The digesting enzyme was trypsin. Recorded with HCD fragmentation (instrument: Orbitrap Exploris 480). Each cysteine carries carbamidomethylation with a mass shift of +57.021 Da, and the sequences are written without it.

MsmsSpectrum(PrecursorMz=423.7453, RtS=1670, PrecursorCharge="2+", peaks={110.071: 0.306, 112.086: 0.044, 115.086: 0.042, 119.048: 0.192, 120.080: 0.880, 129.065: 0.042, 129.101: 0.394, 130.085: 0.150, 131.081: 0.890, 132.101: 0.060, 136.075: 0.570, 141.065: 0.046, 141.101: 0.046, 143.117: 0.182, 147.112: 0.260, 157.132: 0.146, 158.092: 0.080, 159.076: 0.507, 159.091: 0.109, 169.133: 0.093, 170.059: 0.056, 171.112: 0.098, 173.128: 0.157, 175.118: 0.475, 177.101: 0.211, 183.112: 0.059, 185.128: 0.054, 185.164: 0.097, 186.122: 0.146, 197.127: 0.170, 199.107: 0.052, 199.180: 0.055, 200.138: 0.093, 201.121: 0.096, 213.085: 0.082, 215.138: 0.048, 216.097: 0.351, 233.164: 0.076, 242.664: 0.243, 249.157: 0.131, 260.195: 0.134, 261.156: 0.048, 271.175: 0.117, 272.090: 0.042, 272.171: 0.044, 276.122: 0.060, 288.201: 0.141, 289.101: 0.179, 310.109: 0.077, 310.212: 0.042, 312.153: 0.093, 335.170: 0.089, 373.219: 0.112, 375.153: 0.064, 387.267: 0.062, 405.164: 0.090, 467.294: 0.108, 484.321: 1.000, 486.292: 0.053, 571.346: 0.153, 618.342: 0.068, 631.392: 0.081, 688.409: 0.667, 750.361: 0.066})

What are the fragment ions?
| m/z | ion |
|---|---|
| 112.086 | imm(R-NH3) |
| 120.080 | imm(F) |
| 129.065 | int(AG) |
| 131.081 | a2 |
| 141.065 | b2-H2O |
| 158.092 | y1-NH3 |
| 159.076 | b2 |
| 169.133 | int(PV-CO) |
| 175.118 | y1 |
| 197.127 | int(PV) |
| 216.097 | b3 |
| 242.664 | y4^2+ |
| 271.175 | y2-NH3 |
| 288.201 | y2 |
| 310.212 | int(PVI) |
| 387.267 | y3 |
| 467.294 | y4-NH3 |
| 484.321 | y4 |
| 631.392 | y5 |
| 688.409 | y6 |

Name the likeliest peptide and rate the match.
SAGFPVIR - 99%